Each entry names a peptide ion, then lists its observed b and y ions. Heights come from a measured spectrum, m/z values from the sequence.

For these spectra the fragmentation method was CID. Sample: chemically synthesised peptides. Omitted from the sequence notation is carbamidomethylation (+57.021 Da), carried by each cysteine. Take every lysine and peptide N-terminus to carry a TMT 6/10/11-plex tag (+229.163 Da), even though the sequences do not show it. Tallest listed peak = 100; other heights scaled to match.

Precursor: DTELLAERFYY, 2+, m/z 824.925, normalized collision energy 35
mz=345.14 int=50 (y2)
mz=446.24 int=16 (b2)
mz=492.21 int=1 (y3)
mz=575.29 int=76 (b3)
mz=579.32 int=100 (b8++)
mz=602.31 int=1 (y9++)
mz=648.31 int=65 (y4)
mz=652.86 int=31 (b9++)
mz=688.37 int=81 (b4)
mz=734.39 int=81 (b10++)
mz=777.36 int=16 (y5)
mz=801.46 int=91 (b5)
mz=848.39 int=41 (y6)
mz=872.49 int=64 (b6)
mz=961.48 int=39 (y7)
mz=1001.54 int=65 (b7)
mz=1074.56 int=70 (y8)
mz=1157.64 int=4 (b8)
mz=1203.60 int=18 (y9)
mz=1304.70 int=81 (b9)

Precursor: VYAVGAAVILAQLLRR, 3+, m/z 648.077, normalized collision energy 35
mz=329.24 int=21 (b1)
mz=331.22 int=4 (y2)
mz=343.23 int=1 (y5++)
mz=378.75 int=3 (y6++)
mz=435.29 int=6 (y7++)
mz=444.30 int=6 (y3)
mz=491.83 int=4 (y8++)
mz=492.30 int=19 (b2)
mz=541.36 int=11 (y9++)
mz=557.39 int=15 (y4)
mz=563.34 int=25 (b3)
mz=576.88 int=9 (y10++)
mz=612.40 int=45 (y11++)
mz=640.91 int=8 (y12++)
mz=662.41 int=13 (b4)
mz=685.45 int=7 (y5)
mz=690.45 int=11 (y13++)
mz=719.43 int=29 (b5)
mz=725.96 int=29 (y14++)
mz=756.48 int=11 (y6)
mz=790.47 int=30 (b6)
mz=807.50 int=98 (y15++)
mz=861.50 int=57 (b7)
mz=869.57 int=7 (y7)
mz=884.56 int=100 (b15++)
mz=960.57 int=39 (b8)
mz=982.65 int=4 (y8)
mz=1073.66 int=9 (b9)
mz=1081.72 int=2 (y9)
mz=1186.74 int=2 (b10)
mz=1223.79 int=1 (y11)
mz=1257.78 int=3 (b11)
mz=1385.84 int=2 (b12)
mz=1612.00 int=5 (b14)

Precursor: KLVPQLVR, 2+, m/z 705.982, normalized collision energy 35
mz=274.19 int=2 (y2)
mz=387.27 int=4 (y3)
mz=448.82 int=4 (b4++)
mz=512.85 int=70 (b5++)
mz=515.33 int=2 (y4)
mz=569.39 int=83 (b6++)
mz=587.43 int=74 (b1)
mz=612.38 int=64 (y5)
mz=618.93 int=66 (b7++)
mz=700.51 int=4 (b2)
mz=711.45 int=10 (y6)
mz=799.58 int=100 (b3)
mz=824.54 int=45 (y7)
mz=1024.69 int=11 (b5)
mz=1137.78 int=17 (b6)
mz=1236.84 int=43 (b7)

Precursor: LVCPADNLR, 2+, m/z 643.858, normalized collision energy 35
mz=288.20 int=3 (y2)
mz=343.25 int=44 (b1)
mz=402.25 int=93 (y3)
mz=442.32 int=37 (b2)
mz=472.73 int=1 (y8++)
mz=517.27 int=4 (y4)
mz=588.31 int=3 (y5)
mz=602.35 int=48 (b3)
mz=685.36 int=32 (y6)
mz=699.41 int=1 (b4)
mz=770.44 int=15 (b5)
mz=845.39 int=41 (y7)
mz=885.47 int=100 (b6)
mz=944.46 int=51 (y8)
mz=999.51 int=18 (b7)
mz=1112.60 int=12 (b8)

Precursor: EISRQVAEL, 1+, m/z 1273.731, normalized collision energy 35
mz=359.21 int=2 (b1)
mz=472.30 int=7 (b2)
mz=559.31 int=5 (y5)
mz=715.43 int=23 (b4)
mz=802.44 int=11 (y7)
mz=843.49 int=7 (b5)
mz=915.53 int=61 (y8)
mz=942.56 int=6 (b6)
mz=1013.59 int=17 (b7)
mz=1142.64 int=100 (b8)

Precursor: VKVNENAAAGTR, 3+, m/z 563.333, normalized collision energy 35
mz=175.12 int=13 (y1)
mz=273.65 int=2 (y6++)
mz=276.17 int=3 (y2)
mz=329.24 int=49 (b1)
mz=330.67 int=9 (y7++)
mz=333.19 int=4 (y3)
mz=343.75 int=45 (b2++)
mz=393.29 int=26 (b3++)
mz=395.20 int=1 (y8++)
mz=404.23 int=13 (y4)
mz=450.31 int=66 (b4++)
mz=452.22 int=4 (y9++)
mz=475.26 int=27 (y5)
mz=501.75 int=5 (y10++)
mz=514.83 int=100 (b5++)
mz=546.30 int=37 (y6)
mz=571.85 int=41 (b6++)
mz=607.37 int=57 (b7++)
mz=642.89 int=66 (b8++)
mz=660.34 int=43 (y7)
mz=678.41 int=85 (b9++)
mz=680.38 int=50 (y11++)
mz=686.50 int=7 (b2)
mz=706.92 int=37 (b10++)
mz=757.44 int=54 (b11++)
mz=785.56 int=3 (b3)
mz=789.38 int=15 (y8)
mz=899.61 int=3 (b4)
mz=903.43 int=24 (y9)
mz=1002.50 int=10 (y10)
mz=1028.65 int=2 (b5)
mz=1355.80 int=1 (b9)
mz=1359.75 int=1 (y11)

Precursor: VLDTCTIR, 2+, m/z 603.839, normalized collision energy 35
mz=175.12 int=2 (y1)
mz=288.20 int=2 (y2)
mz=329.24 int=13 (b1)
mz=389.25 int=1 (y3)
mz=442.32 int=7 (b2)
mz=549.28 int=4 (y4)
mz=557.35 int=97 (b3)
mz=650.33 int=100 (y5)
mz=658.40 int=6 (b4)
mz=765.36 int=11 (y6)
mz=818.43 int=5 (b5)
mz=878.44 int=23 (y7)
mz=919.48 int=14 (b6)
mz=1032.56 int=9 (b7)

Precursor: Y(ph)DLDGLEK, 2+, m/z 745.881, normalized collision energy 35
mz=376.28 int=17 (y1)
mz=473.20 int=3 (b1)
mz=505.32 int=5 (y2)
mz=588.23 int=42 (b2)
mz=618.40 int=3 (y3)
mz=675.42 int=98 (y4)
mz=701.31 int=13 (b3)
mz=790.45 int=15 (y5)
mz=816.34 int=100 (b4)
mz=873.36 int=2 (b5)
mz=903.53 int=24 (y6)
mz=986.44 int=4 (b6)
mz=1018.56 int=3 (y7)
mz=1115.49 int=9 (b7)

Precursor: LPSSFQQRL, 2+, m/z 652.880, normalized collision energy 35
mz=343.25 int=38 (b1)
mz=481.76 int=2 (y8++)
mz=527.34 int=2 (b3)
mz=544.32 int=1 (y4)
mz=587.33 int=19 (b8++)
mz=614.37 int=5 (b4)
mz=691.39 int=1 (y5)
mz=761.44 int=6 (b5)
mz=778.42 int=2 (y6)
mz=865.45 int=2 (y7)
mz=889.50 int=9 (b6)
mz=962.51 int=100 (y8)
mz=1017.56 int=3 (b7)

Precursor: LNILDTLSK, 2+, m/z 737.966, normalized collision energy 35
mz=343.25 int=13 (b1)
mz=376.28 int=11 (y1)
mz=457.30 int=25 (b2)
mz=463.31 int=24 (y2)
mz=570.38 int=29 (b3)
mz=576.39 int=10 (y3)
mz=677.44 int=99 (y4)
mz=683.47 int=28 (b4)
mz=792.47 int=28 (y5)
mz=798.49 int=100 (b5)
mz=899.54 int=10 (b6)
mz=905.55 int=41 (y6)
mz=1012.62 int=13 (b7)
mz=1018.63 int=12 (y7)
mz=1099.66 int=8 (b8)
mz=1132.68 int=29 (y8)